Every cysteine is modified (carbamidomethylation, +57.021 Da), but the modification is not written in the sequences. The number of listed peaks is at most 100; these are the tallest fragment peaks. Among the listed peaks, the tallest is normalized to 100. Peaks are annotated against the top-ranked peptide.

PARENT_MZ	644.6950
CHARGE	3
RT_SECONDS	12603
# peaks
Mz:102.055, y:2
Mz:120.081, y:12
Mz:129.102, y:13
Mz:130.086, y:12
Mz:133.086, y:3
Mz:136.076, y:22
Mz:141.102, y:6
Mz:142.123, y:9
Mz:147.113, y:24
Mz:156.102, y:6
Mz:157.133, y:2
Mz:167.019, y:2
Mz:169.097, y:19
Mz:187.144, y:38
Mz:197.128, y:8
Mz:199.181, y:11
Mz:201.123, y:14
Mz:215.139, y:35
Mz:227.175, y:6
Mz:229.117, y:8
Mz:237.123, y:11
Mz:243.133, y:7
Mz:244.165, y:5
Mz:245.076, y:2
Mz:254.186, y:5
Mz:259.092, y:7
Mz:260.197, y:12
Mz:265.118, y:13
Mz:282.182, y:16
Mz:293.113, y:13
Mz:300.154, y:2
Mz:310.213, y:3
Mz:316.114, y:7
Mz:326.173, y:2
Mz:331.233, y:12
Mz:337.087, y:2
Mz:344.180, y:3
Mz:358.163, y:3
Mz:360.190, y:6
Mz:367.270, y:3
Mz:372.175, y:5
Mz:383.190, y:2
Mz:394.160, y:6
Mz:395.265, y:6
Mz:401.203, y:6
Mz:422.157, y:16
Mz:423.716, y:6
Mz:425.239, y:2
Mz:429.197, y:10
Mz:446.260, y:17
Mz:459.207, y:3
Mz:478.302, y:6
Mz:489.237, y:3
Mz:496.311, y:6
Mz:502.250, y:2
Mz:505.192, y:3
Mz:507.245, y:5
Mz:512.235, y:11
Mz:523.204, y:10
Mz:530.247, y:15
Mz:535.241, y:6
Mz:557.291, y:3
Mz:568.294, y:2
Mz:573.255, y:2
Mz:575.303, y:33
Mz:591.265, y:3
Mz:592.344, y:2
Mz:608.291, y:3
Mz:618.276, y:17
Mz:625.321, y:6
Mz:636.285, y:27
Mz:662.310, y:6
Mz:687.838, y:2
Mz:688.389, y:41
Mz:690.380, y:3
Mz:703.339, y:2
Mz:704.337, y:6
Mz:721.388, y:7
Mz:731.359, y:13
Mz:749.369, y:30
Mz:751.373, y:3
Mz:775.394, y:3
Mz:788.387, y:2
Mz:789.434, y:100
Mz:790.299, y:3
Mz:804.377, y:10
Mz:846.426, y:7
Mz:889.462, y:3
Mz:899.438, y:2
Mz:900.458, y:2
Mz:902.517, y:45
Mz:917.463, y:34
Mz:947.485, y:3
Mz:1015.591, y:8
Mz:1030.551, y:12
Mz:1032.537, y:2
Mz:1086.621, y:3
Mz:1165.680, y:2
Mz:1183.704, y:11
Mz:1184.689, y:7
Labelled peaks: y1 +K 147.11, y2 +I 260.20, y3 +A 331.23, y4 +D 446.26, y5 +E 575.30, y6 +I 688.39, y7 +T 789.43, y8 +I 902.52, y9 +I 1015.59, y11 +PA 1183.70, y11 2+ 592.34, b2 +IT 215.14, b4 +YE 507.25, b5 +E 636.29, b6 +L 749.37, b7 +P 846.43, b8 +A 917.46, b9 +I 1030.55, y1-H2O 129.10, y1-NH3 130.09, y5-H2O 557.29, y11-H2O 1165.68, b2-H2O 197.13, b3-H2O 360.19, b4-H2O 489.24, b5-H2O 618.28, b6-H2O 731.36, a2 187.14, a5 608.29, a8 889.46, int PA-CO 141.10, int PA 169.10, int II-CO 199.18, int II 227.18, int TY-CO 237.12, int EL 243.13, int ED 245.08, int EE 259.09, int TY 265.12, int LPA 282.18, int YE 293.11, int DAI 300.15, int EDA 316.11, int TIE-H2O 326.17, int TIE 344.18, int IED 358.16, int EEL 372.18, int TYE 394.16, int LPAI 395.27, int YEE 422.16, int IEDA 429.20, int TIED 459.21, int PAIIT 496.31, int TYEE 523.20, int YEEL 535.24, immonium E 102.06, immonium Y 136.08
Interpretation: ITYEELPAIITIEDAIK
Reliability: very likely
Modified residues: none
Elemental formula: C89H146N18O29
Calculated mass: 1931.0503 Da
Precursor error: +6.6 ppm
Matched intensity: 79%
Source protein: Xanthine dehydrogenase/oxidase (XDH, P47989)
Protein positions: 688-704
Residues whose order the peaks leave open: I1-T2, Y3-E4

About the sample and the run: Organism(s): Homo sapiens. Conditions of this sample: method: Q Exactive, LC-MS/MS. Enzyme used for proteolysis: trypsin. Fragmentation: HCD.